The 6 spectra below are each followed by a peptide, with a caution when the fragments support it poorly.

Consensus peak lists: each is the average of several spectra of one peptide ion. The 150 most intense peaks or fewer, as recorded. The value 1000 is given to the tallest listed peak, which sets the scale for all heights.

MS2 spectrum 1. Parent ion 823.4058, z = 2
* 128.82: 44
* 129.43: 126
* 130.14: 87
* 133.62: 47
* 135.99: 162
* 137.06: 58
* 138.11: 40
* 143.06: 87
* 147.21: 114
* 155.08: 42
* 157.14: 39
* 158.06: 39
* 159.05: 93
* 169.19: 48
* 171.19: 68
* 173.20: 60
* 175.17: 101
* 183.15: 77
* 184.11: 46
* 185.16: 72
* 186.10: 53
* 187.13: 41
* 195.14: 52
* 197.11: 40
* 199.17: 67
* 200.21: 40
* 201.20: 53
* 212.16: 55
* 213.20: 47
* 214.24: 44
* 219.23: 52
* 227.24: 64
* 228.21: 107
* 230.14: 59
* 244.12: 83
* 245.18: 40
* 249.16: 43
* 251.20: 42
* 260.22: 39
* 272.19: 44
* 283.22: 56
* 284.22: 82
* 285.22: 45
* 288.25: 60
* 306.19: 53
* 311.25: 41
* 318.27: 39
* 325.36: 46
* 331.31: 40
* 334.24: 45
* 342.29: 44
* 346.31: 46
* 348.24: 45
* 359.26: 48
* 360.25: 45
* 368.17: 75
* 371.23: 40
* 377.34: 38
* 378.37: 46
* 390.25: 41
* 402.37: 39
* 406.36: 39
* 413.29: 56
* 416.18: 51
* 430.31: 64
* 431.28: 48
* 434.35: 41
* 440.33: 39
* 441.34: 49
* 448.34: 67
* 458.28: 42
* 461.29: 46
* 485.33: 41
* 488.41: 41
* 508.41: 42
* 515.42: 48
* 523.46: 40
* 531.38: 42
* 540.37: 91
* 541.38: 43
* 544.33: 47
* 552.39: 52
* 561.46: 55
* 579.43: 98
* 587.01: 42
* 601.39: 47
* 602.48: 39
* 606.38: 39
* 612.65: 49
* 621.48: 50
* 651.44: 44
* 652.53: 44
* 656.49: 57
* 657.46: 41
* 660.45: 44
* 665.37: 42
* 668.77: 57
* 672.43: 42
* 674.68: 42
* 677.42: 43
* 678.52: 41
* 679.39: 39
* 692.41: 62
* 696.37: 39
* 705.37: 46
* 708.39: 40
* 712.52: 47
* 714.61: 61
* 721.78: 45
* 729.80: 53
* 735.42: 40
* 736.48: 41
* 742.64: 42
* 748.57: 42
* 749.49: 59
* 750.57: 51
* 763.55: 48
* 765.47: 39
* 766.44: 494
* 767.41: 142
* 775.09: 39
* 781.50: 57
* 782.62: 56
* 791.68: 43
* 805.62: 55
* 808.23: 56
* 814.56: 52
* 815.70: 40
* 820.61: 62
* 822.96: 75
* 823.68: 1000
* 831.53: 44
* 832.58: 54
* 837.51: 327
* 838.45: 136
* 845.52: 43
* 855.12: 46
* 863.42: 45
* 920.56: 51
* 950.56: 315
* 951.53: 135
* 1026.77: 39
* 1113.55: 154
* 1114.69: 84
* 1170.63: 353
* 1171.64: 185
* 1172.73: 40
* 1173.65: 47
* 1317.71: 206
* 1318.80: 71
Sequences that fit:
#1 VAGTFGYLAPEYAMR, very strong
PTMs: none
Cleavages seen: 12 of 14
Assigned peaks: 175.17 is y1 +R; 306.19 is y2 +M; 377.34 is y3 +A; 540.37 is y4 +Y; 766.44 is y6 +PE; 837.51 is y7 +A; 950.56 is y8 +L; 1113.55 is y9 +Y; 1170.63 is y10 +G; 1317.71 is y11 +F; 171.19 is b2 +VA; 228.21 is b3 +G; 696.37 is b7; 157.14 is y1-H2O; 158.06 is y1-NH3; 288.25 is y2-H2O; 359.26 is y3-H2O; 311.25 is b4-H2O; 458.28 is b5-H2O; 515.42 is b6-H2O; 448.34 is a5; 814.56 is p-H2O^2; 135.99 is Y immonium; 541.38 is y4 M+1; 767.41 is y6 M+1; 838.45 is y7 M+1; 951.53 is y8 M+1; 1114.69 is y9 M+1; 1171.64 is y10 M+1; 1318.80 is y11 M+1

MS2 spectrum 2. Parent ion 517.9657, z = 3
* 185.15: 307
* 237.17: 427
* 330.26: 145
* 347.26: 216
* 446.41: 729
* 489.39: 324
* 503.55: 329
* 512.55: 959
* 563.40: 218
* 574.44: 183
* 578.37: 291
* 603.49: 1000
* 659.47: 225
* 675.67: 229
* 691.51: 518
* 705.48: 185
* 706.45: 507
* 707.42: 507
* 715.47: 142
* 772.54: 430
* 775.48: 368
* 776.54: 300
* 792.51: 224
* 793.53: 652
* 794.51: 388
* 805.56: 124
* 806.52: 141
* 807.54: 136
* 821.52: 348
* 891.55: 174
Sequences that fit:
#1 RRPGIAGLQNAAATR, strong
PTMs: none
Cleavages seen: 4 of 14
Assigned peaks: 347.26 is y3 +ATR; 489.39 is y5 +AA; 237.17 is b7^3; 821.52 is b8 +L; 330.26 is y3-NH3; 603.49 is y6 or b12^2

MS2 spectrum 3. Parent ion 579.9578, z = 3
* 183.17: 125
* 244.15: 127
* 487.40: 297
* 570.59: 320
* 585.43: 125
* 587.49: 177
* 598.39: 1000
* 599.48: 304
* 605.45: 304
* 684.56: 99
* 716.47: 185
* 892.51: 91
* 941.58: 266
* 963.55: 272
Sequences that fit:
#1 RLEAQLDDQM(+15.99)IAYR, weak
Assigned peaks: 570.59 is y9^2; 598.39 is b5; 941.58 is b8 +LDD; 599.48 is b5 M+1

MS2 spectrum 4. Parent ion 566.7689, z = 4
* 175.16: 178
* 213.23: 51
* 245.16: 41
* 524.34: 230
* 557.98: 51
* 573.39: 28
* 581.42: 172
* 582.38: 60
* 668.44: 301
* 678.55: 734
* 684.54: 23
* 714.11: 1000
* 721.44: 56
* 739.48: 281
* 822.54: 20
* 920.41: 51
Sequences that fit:
#1 VLSHASSGRDDDDAVASTFASR, strong
PTMs: none
Cleavages seen: 6 of 21
Assigned peaks: 175.16 is y1 +R; 581.42 is y5; 668.44 is y6 +S; 213.23 is b2 +VL; 678.55 is b13^2; 714.11 is b14^2 +A; 245.16 is y2-NH3; 739.48 is y7 or b8; 582.38 is y5 M+1

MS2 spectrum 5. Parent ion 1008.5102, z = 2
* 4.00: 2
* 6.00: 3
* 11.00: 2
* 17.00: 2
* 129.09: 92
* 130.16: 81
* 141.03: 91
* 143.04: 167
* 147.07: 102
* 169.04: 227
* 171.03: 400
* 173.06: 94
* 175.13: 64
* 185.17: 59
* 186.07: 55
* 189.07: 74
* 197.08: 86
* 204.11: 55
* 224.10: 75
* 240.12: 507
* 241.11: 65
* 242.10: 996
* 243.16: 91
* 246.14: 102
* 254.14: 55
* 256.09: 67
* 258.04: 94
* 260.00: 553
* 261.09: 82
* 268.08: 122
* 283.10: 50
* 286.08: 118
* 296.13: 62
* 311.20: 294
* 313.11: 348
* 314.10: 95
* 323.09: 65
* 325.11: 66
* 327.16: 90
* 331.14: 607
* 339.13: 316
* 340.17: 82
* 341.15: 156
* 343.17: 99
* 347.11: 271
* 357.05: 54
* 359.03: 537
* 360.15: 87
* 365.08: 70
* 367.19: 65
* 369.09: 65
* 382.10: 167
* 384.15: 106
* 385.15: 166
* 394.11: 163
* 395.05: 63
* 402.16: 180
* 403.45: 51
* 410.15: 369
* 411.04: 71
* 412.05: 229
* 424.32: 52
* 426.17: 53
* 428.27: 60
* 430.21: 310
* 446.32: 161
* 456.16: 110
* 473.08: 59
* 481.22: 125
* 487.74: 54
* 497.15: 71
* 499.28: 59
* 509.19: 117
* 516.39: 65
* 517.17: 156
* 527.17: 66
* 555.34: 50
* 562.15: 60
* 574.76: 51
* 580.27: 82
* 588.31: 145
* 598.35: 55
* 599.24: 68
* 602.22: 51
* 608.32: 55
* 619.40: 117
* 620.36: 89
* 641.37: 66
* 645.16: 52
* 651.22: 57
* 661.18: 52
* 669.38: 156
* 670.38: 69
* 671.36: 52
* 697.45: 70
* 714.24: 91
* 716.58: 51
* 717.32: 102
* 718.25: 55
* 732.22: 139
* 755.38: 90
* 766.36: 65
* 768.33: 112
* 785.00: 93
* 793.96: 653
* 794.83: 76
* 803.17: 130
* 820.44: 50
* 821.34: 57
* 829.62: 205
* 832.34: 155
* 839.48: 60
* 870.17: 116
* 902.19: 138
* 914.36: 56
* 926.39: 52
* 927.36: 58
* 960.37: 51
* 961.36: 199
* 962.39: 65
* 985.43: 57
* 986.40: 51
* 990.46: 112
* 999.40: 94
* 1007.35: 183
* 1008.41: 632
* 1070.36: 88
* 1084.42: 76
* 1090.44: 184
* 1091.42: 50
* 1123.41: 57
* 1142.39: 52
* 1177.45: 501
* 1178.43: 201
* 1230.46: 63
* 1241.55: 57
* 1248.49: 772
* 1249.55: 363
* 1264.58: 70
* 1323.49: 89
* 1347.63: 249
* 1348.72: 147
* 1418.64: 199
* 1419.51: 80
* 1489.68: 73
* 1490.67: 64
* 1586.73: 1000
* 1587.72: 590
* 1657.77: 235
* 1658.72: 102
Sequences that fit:
#1 STAVAPAAVASEEDEAAVTVK, very strong
PTMs: none
Cleavages seen: 19 of 20
Assigned peaks: 147.07 is y1 +K; 246.14 is y2 +V; 347.11 is y3 +T; 446.32 is y4 +V; 517.17 is y5 +A; 588.31 is y6 +A; 717.32 is y7 +E; 832.34 is y8 +D; 961.36 is y9 +E; 1090.44 is y10 +E; 1177.45 is y11 +S; 1248.49 is y12 +A; 1347.63 is y13 +V; 1418.64 is y14 +A; 1489.68 is y15 +A; 1586.73 is y16 +P; 793.96 is y16^2; 1657.77 is y17 +A; 829.62 is y17^2; 914.36 is y19^2 +AV; 189.07 is b2 +ST; 260.00 is b3 +A; 359.03 is b4 +V; 430.21 is b5 +A; 527.17 is b6 +P; 598.35 is b7 +A; 669.38 is b8 +A; 768.33 is b9 +V; 839.48 is b10 +A; 926.39 is b11 +S; 129.09 is y1-H2O; 428.27 is y4-H2O; 1230.46 is y12-H2O; 785.00 is y16-H2O^2; 171.03 is b2-H2O; 242.10 is b3-H2O; 341.15 is b4-H2O; 412.05 is b5-H2O; 509.19 is b6-H2O; 651.22 is b8-H2O; 821.34 is b10-H2O; 331.14 is a4; 402.16 is a5; 580.27 is b7-H2O or y11-H2O^2; 999.40 is p-H2O^2; 360.15 is b4 M+1; 670.38 is b8 M+1; 718.25 is y7 M+1; 962.39 is y9 M+1; 1091.42 is y10 M+1; 1178.43 is y11 M+1; 1249.55 is y12 M+1; 1348.72 is y13 M+1; 1419.51 is y14 M+1; 1490.67 is y15 M+1; 1587.72 is y16 M+1; 1658.72 is y17 M+1

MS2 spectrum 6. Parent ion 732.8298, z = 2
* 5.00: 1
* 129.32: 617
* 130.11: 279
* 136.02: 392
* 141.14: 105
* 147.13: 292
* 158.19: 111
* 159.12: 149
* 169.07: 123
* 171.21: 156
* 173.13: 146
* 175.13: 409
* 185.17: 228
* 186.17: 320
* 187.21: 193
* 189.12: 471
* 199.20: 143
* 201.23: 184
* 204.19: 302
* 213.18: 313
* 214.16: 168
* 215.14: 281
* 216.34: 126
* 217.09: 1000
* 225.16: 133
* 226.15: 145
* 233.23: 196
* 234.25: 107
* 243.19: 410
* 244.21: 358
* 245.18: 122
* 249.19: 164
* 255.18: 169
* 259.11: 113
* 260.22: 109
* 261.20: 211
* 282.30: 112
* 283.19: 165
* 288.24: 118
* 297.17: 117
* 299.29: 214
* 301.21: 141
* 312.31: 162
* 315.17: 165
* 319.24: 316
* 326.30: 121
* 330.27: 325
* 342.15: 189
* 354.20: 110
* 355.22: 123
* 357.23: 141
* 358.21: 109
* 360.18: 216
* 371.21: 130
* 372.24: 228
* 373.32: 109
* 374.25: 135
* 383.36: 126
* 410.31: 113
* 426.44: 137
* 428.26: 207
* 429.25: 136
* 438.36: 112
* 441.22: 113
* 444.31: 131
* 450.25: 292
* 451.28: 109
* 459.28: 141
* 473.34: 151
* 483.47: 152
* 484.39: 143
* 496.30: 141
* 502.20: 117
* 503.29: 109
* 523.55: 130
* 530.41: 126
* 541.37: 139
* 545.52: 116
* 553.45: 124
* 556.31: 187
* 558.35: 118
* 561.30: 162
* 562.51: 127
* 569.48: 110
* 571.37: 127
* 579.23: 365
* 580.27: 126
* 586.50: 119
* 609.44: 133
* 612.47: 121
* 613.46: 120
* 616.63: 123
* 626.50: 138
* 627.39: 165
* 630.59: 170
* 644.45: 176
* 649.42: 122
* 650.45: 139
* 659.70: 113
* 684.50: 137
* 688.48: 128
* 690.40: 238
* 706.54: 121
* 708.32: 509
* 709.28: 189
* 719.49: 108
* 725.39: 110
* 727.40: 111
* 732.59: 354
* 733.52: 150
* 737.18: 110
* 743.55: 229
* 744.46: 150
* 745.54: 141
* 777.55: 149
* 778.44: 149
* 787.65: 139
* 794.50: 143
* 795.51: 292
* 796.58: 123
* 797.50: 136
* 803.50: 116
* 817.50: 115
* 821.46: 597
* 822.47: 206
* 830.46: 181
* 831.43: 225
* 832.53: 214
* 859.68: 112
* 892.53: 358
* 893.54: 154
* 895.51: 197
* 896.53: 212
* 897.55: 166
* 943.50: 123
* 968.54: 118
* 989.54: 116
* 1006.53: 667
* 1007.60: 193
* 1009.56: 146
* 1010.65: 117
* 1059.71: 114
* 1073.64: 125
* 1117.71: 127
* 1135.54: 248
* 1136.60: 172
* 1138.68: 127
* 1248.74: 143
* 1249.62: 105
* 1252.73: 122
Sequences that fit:
#1 SELENAIEEMDGK, very strong
PTMs: none
Cleavages seen: 11 of 12
Assigned peaks: 147.13 is y1 +K; 204.19 is y2 +G; 319.24 is y3 +D; 450.25 is y4 +M; 579.23 is y5 +E; 708.32 is y6 +E; 821.46 is y7 +I; 892.53 is y8 +A; 1006.53 is y9 +N; 1135.54 is y10 +E; 217.09 is b2 +SE; 330.27 is b3 +L; 459.28 is b4 +E; 186.17 is y2-H2O; 301.21 is y3-H2O; 561.30 is y5-H2O; 199.20 is b2-H2O; 441.22 is b4-H2O; 556.31 is b5-NH3; 189.12 is a2; 451.28 is y4 M+1; 580.27 is y5 M+1; 709.28 is y6 M+1; 822.47 is y7 M+1; 893.54 is y8 M+1; 1007.60 is y9 M+1; 1136.60 is y10 M+1

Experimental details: The sample under study is from Zea mays. Fragmentation | HCD. Fragment masses are of low resolution, good to about 0.5 m/z.